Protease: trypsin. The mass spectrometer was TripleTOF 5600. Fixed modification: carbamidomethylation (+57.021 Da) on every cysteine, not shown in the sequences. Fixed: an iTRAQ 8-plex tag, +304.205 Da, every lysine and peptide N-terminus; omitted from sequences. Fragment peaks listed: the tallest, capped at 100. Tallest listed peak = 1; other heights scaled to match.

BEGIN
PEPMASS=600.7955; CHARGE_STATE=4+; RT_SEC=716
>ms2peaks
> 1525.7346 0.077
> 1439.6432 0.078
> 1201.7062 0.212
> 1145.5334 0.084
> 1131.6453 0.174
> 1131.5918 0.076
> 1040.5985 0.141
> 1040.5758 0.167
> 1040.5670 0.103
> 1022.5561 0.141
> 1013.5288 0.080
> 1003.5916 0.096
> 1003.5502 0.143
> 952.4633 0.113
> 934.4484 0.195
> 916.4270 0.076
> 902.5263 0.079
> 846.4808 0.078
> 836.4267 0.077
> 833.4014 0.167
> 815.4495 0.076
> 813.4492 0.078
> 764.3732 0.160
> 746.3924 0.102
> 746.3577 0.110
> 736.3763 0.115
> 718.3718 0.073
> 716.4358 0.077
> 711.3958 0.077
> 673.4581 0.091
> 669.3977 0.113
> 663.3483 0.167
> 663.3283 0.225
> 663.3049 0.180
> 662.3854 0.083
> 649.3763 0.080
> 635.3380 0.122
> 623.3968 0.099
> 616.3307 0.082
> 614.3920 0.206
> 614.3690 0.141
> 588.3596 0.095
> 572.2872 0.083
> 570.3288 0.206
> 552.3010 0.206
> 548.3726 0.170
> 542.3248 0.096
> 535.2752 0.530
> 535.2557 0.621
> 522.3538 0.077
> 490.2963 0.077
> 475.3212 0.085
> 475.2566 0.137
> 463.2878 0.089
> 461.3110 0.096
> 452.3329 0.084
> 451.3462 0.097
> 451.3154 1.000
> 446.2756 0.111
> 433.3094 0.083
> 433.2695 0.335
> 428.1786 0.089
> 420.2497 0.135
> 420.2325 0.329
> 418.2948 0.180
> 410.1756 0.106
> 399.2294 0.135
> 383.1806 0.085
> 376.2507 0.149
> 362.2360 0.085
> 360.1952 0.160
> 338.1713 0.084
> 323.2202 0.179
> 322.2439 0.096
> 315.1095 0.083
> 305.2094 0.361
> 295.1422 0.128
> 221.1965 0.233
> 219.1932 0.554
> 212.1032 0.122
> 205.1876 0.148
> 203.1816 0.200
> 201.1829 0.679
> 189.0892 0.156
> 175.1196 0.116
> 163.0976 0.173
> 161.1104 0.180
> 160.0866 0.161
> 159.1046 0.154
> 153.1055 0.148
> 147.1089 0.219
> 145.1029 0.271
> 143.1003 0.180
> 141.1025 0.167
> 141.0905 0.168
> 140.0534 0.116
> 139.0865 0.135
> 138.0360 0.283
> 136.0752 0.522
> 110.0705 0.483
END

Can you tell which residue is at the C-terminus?
K, lysine.

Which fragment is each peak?
Y immonium (136.08), int. PGG (212.10), b1 (420.23), y1-18 (433.31), y1 (451.32), b2 (535.28), y2 (614.39), a3 (635.34), b3 (663.33), y3-17 (711.40), a4 (736.38), b4-18 (746.36), b4 (764.37), b5-18 (833.40), b6-18 (934.45), b6 (952.46), y7-18 (1022.56), y7 (1040.57), b10-18 (1439.64)

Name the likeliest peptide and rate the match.
DDQTSTFTCPGGTNYK
P(correct): 0.99

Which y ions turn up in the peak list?
y1, y2 and y7.

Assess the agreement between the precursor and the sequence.
Error in ppm: +0.2 (calculated m/z 600.7954).

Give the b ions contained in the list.
b1, b2, b3, b4 and b6.

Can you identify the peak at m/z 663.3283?
m/z 663.3283: b3, the first 3 residues (DDQ), charge 1+.